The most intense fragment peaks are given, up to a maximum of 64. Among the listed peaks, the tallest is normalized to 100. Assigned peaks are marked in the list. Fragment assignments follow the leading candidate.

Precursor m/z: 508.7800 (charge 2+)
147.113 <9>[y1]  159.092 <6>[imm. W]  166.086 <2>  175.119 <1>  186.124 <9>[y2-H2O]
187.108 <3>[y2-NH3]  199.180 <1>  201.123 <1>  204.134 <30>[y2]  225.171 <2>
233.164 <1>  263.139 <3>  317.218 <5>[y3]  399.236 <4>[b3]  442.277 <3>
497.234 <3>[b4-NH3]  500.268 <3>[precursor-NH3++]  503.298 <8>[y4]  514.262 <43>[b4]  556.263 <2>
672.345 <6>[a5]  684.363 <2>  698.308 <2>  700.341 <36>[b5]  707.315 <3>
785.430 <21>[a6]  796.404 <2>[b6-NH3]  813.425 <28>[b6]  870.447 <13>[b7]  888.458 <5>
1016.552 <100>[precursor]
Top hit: RLEDWLGK
Confidence in the match: 0.99
Calculated mass: 1015.5451 Da; Intensity explained: 92%; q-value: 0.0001; From protein: Methionine--tRNA ligase, cytoplasmic (Mars1, Q68FL6); Protein positions: 462-469; Precursor neutral mass: 1015.545 Da; Residues whose order the peaks leave open: R1-E3

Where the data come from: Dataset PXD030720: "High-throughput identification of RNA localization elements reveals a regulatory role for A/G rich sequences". This sample is of Mus musculus origin. Recorded for this sample: material: RNA pull-down eluate from differentiated neuronal cell lysate; extract: desthiobiotinylated RNA affinity purification. The peptides come from proteins digested with trypsin. Source instrument: Q Exactive HF. The software merged each recognised isotope cluster into one peak at charge 1.